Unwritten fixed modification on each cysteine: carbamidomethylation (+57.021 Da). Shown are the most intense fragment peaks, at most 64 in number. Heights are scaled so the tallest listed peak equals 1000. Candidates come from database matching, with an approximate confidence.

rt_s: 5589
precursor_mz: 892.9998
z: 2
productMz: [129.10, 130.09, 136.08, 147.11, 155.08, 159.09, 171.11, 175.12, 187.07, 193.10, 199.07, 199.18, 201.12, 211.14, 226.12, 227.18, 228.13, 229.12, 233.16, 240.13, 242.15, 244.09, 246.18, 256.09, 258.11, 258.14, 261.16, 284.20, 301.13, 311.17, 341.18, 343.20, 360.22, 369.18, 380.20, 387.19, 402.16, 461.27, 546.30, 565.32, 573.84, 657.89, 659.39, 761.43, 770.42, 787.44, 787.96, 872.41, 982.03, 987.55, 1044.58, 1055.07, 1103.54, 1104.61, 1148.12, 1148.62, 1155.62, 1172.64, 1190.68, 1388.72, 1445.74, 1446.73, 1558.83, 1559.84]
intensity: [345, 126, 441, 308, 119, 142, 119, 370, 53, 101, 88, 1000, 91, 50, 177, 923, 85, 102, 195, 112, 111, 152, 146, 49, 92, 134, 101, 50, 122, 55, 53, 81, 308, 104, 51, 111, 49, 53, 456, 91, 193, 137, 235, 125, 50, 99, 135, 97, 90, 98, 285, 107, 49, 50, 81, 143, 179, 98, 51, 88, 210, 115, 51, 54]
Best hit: ILLGSEQGSLQLWNVK - 99%
Precursor mass error: +1.0 ppm; Matched intensity: 61%; Bonds covered: 11 of 15; Neutral mass: 1783.985 Da
Marked peaks:
147.11	y1
246.18	y2
360.22	y3
546.30	y4
659.39	y5
787.44	y6
1044.58	y9
1172.64	y10
1388.72	y12
1445.74	y13
1558.83	y14
227.18	b2
129.10	y1-H2O
130.09	y1-NH3
343.20	y3-NH3
770.42	y6-NH3
1155.62	y10-NH3
199.18	a2
171.11	int LG
201.12	int SL
240.13	int LGS-H2O
242.15	int LQ
258.11	int EQ
258.14	int LGS
284.20	int LLG
301.13	int WN
387.19	int LGSE
402.16	int GSEQ
159.09	immonium W
1559.84	y14 isotope

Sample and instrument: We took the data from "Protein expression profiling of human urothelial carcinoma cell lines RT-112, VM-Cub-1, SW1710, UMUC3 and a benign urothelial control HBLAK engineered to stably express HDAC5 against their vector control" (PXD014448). The analysed material came from Homo sapiens. Cells lysed in urea/thiourea/CHAPS buffer, proteins stacked in acrylamide gel, in-gel trypsin digestion; label-free LC-MS on Ultimate 3000 RSLC with 2 h gradient and Q Exactive Plus, data-dependent top10; MaxQuant LFQ. Proteins were proteolysed with trypsin. The data were collected using HCD fragmentation.